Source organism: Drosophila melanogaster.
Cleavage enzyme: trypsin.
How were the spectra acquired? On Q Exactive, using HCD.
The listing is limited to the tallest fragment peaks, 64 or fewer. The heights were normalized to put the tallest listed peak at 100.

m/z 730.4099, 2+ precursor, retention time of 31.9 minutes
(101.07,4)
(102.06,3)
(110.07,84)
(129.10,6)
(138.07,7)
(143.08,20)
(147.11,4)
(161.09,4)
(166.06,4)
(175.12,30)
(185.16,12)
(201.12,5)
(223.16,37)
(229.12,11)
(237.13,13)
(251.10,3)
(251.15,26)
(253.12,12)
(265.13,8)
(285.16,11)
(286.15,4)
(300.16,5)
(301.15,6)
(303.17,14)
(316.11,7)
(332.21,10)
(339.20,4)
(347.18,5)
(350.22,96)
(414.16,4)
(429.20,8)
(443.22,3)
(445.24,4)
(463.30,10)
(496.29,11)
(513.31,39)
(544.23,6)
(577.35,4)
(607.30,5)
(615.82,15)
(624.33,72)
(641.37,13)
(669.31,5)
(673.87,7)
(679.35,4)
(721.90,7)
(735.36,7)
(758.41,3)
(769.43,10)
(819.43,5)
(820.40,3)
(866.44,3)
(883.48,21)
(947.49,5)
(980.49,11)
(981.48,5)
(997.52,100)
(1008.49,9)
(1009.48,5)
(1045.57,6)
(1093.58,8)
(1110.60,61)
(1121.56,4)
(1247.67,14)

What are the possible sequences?
IVHINNQQPLQR - 99%

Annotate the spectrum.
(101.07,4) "immonium Q"
(102.06,3) "unassigned"
(110.07,84) "immonium H"
(129.10,6) "unassigned"
(138.07,7) "unassigned"
(143.08,20) "unassigned"
(147.11,4) "unassigned"
(161.09,4) "unassigned"
(166.06,4) "unassigned"
(175.12,30) "y1"
(185.16,12) "a2"
(201.12,5) "unassigned"
(223.16,37) "internal HI-CO"
(229.12,11) "unassigned"
(237.13,13) "internal VH"
(251.10,3) "unassigned"
(251.15,26) "internal HI"
(253.12,12) "unassigned"
(265.13,8) "unassigned"
(285.16,11) "unassigned"
(286.15,4) "y2-NH3"
(300.16,5) "unassigned"
(301.15,6) "unassigned"
(303.17,14) "unassigned"
(316.11,7) "unassigned"
(332.21,10) "b3-H2O"
(339.20,4) "internal QPL"
(347.18,5) "unassigned"
(350.22,96) "b3"
(414.16,4) "unassigned"
(429.20,8) "unassigned"
(443.22,3) "unassigned"
(445.24,4) "unassigned"
(463.30,10) "b4"
(496.29,11) "y4-NH3"
(513.31,39) "y4"
(544.23,6) "unassigned"
(577.35,4) "b5"
(607.30,5) "unassigned"
(615.82,15) "y10-NH3 2+"
(624.33,72) "y10 2+"
(641.37,13) "y5"
(669.31,5) "unassigned"
(673.87,7) "y11 2+"
(679.35,4) "unassigned"
(721.90,7) "prec-NH3 2+"
(735.36,7) "unassigned"
(758.41,3) "unassigned"
(769.43,10) "y6"
(819.43,5) "unassigned"
(820.40,3) "unassigned"
(866.44,3) "unassigned"
(883.48,21) "y7"
(947.49,5) "unassigned"
(980.49,11) "y8-NH3"
(981.48,5) "unassigned"
(997.52,100) "y8"
(1008.49,9) "unassigned"
(1009.48,5) "unassigned"
(1045.57,6) "unassigned"
(1093.58,8) "y9-NH3"
(1110.60,61) "y9"
(1121.56,4) "unassigned"
(1247.67,14) "y10"

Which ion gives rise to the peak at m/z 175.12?
Peak at m/z 175.12, assigned y1: the last residue (R), charge 1+.

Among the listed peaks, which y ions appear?
y1, y4, y5, y6, y7, y8, y9, y10 and y11.